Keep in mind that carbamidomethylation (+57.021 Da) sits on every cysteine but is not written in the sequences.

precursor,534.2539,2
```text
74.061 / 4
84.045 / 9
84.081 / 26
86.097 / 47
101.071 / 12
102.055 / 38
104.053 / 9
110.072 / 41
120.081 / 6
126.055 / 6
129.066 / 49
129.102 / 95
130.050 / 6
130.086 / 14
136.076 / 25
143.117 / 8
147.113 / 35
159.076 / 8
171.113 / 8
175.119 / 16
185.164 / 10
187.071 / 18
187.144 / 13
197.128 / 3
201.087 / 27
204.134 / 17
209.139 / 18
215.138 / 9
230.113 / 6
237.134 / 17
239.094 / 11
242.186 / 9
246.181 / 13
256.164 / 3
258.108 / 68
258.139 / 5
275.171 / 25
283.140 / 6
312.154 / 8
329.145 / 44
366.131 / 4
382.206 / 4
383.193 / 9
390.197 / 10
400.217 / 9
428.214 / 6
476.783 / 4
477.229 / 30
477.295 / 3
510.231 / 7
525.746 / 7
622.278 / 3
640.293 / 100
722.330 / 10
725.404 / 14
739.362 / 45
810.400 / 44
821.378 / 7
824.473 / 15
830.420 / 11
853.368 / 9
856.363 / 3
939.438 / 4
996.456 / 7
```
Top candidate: AGEAVYSDAGK (firm)
Calculated mass: 1066.4931 Da | Precursor mass error: +0.1 ppm | Matched intensity: 69% | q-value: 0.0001 | Neutral mass: 1066.493 Da | Order taken from the database: none
Peaks accounted for:
147.113	y1
204.134	y2
275.171	y3
390.197	y4
477.229	y5
640.293	y6
739.362	y7
810.400	y8
939.438	y9
996.456	y10
129.066	b2
258.108	b3
329.145	b4
428.214	b5
129.102	y1-H2O
130.086	y1-NH3
622.278	y6-H2O
722.330	y7-NH3
101.071	a2
230.113	a3
400.217	a5
143.117	int AV-CO
159.076	int GE-CO
171.113	int AV
187.071	int GE
201.087	int EA
366.131	int YSD
84.045	imm E-H2O
84.081	imm K-NH3
102.055	imm E
136.076	imm Y

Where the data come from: The digestion used trypsin.